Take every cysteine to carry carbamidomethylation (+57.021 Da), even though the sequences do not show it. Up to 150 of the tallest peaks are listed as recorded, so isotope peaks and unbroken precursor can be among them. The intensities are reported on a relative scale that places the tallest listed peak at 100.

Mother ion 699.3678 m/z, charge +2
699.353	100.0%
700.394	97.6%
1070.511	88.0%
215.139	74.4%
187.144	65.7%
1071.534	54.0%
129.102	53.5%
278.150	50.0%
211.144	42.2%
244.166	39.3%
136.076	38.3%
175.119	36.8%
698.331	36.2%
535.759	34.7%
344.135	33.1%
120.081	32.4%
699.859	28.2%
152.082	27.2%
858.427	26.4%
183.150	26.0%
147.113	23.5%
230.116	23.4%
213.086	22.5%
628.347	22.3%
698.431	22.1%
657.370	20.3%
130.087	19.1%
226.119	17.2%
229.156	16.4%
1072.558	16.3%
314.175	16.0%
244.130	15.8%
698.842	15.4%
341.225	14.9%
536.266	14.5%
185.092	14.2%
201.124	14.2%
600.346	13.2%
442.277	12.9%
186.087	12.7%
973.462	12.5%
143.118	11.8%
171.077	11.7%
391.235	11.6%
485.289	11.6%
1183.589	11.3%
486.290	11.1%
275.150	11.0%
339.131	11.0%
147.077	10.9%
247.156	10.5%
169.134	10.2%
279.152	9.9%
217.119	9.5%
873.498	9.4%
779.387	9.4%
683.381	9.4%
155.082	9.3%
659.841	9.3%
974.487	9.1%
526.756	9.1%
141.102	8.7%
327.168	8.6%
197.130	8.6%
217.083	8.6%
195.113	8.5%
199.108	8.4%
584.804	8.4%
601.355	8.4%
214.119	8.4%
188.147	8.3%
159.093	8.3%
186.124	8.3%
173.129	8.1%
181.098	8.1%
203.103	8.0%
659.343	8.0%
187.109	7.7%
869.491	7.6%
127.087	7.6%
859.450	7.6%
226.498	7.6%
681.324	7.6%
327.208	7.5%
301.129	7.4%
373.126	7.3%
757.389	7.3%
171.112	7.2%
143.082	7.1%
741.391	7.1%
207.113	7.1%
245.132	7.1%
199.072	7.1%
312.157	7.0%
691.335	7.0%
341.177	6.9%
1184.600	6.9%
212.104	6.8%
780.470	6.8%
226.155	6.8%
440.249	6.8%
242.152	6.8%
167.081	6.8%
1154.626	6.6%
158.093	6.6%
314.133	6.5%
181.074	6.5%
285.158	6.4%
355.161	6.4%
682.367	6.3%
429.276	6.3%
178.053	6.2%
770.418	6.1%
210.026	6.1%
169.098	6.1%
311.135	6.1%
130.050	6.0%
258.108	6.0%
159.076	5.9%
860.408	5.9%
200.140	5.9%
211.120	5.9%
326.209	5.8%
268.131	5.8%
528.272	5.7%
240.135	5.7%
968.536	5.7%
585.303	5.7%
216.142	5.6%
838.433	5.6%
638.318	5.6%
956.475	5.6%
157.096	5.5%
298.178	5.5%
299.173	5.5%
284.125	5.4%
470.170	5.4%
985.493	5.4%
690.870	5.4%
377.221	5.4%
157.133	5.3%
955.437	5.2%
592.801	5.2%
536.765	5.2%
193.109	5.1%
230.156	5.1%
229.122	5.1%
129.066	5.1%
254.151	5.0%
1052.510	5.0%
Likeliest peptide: TILPDTEGEPLGR (0.99)
Mods: none
Theoretical neutral mass: 1396.7198 Da
Precursor mass error: +0.9 ppm
Explained intensity: 21%
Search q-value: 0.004
Source protein: Hsp90 chaperone hsp82 (HSP82, A0ABP0CBH1)
Residues: 157-169
Measured neutral mass: 1396.721 Da
Termini: one end was not made by the enzyme
Stretches of unproven order: T1-I2, G8-E9, P10-G12
Matched peaks:
mz,ion
158.093,y_1-NH3
175.119,y_1
187.144,a_2
188.147,a_2 M+1
197.130,b_2-H2O
215.139,b_2
216.142,b_2 M+1
284.125,internal-GEP
314.133,internal-PDT
442.277,y_4
526.756,y_10-H2O++
535.759,y_10++
628.347,y_6
757.389,y_7
858.427,y_8
955.437,y_9-H2O
973.462,y_9
1052.510,y_10-H2O
1070.511,y_10
1183.589,y_11
1184.600,y_11 M+1

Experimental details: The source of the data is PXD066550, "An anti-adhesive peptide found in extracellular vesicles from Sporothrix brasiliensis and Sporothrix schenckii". The analysed material came from Sporothrix sp. The proteins were cleaved with trypsin. How were the spectra acquired? On Orbitrap Exploris 480, using HCD.